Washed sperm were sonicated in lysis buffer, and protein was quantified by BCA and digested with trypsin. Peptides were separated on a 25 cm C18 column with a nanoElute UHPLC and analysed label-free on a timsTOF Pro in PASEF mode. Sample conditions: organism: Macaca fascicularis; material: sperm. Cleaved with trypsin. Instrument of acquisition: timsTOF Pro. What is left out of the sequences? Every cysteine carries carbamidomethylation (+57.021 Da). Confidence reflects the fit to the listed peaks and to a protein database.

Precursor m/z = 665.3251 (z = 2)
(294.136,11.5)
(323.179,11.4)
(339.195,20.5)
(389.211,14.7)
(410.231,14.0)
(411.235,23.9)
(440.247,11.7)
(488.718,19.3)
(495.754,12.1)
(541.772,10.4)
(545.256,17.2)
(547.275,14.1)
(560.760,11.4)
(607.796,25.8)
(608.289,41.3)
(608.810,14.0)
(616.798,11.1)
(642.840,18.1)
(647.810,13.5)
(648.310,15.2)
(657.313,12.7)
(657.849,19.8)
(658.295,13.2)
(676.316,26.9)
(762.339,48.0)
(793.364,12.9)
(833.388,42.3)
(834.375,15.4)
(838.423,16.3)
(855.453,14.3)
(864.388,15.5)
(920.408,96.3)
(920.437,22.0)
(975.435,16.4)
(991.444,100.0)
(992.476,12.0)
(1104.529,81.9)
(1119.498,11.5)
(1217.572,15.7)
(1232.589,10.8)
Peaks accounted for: 762.34: y6 | 833.39: y7 | 920.41: y8 | 991.44: y9 | 1104.53: y10 | 1232.59: y11 | 616.80: y11^2 | 339.20: b3 | 410.23: b4 | 657.31: y5-H2O | 658.30: y5-NH3 | 607.80: y11-H2O^2 | 608.29: y11-NH3^2
Likeliest peptide: PQIASASEYAHR, firm, 99%
Modifications: none
Calculated mass: 1328.6473 Da
Mass error: -8.8 ppm
Explained intensity: 55%
Precursor neutral mass: 1328.636 Da